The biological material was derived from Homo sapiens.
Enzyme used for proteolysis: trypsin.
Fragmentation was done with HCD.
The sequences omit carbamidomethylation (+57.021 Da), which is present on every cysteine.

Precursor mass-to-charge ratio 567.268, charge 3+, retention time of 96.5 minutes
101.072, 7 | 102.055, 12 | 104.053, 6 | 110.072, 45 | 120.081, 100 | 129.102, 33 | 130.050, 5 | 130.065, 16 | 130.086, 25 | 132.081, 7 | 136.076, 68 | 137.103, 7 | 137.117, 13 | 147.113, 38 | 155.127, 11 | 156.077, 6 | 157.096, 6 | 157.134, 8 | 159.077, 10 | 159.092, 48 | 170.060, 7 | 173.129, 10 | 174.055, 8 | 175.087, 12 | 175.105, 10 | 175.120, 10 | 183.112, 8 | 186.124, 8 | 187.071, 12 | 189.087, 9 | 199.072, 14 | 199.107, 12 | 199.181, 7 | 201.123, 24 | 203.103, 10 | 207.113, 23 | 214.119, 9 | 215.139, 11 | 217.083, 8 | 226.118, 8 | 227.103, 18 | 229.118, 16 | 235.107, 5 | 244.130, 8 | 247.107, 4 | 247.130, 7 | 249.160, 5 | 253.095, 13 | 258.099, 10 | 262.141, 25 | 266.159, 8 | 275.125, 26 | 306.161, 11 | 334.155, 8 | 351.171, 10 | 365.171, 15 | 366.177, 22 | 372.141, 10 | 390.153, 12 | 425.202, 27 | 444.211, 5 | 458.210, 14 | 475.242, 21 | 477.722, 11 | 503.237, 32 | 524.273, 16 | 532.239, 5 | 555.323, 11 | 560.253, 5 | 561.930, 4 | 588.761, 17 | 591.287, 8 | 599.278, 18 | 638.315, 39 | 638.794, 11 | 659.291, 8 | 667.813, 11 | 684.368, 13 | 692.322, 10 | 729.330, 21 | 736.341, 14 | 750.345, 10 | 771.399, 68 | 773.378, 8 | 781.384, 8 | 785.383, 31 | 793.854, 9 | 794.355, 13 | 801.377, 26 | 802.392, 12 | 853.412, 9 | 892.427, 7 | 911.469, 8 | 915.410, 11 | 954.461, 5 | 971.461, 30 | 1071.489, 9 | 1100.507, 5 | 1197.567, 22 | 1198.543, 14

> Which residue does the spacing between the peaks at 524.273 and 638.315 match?
Subtraction gives 114.042, which matches the residue mass of asparagine (N) (114.043).

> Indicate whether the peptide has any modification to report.
Yes, the following: deamidation on N12.

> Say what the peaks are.
147.11 y1+ +K | 262.14 y2+ +N[Deamidated] | 425.20 y3+ +Y | 524.27 y4+ +V | 638.32 y5+ +N | 785.38 y6+ +F | 971.46 y7+ +W | 1100.51 y8+ +E | 1197.57 y9+ +P | 599.28 y9++ | 667.81 y10++ +H | 736.34 y11++ +H | 793.85 y12++ +D | 229.12 b2+ +LD | 366.18 b3+ +H | 503.24 b4+ +H | 729.33 b6+ +PE | 365.17 b6++ | 915.41 b7+ +W | 458.21 b7++ | 588.76 b9++ +FN | 129.10 y1-H2O+ | 130.09 y1-NH3+ | 244.13 y2-H2O+ | 477.72 y7-NH3++ | 659.29 y10-NH3++ | 201.12 a2+ | 475.24 a4+ | 186.12 int NV-CO | 199.11 int PE-CO | 214.12 int NV | 227.10 int PE | 247.13 int HH-CO | 253.10 int DH | 275.13 int HH | 306.16 int WF-CO | 334.16 int WF | 390.15 int DHH | 560.25 int PEWF | 102.06 imm(E) | 110.07 imm(H) | 120.08 imm(F) | 136.08 imm(Y) | 159.09 imm(W) | 794.36 y12++ isotope

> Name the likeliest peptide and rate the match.
LDHHPEWFNVYN[Deamidated]K (confidence 99%)

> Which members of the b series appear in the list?
b2, b3, b4, b6, b7 and b9.

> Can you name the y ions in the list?
y1, y2, y3, y4, y5, y6, y7, y8, y9, y10, y11 and y12.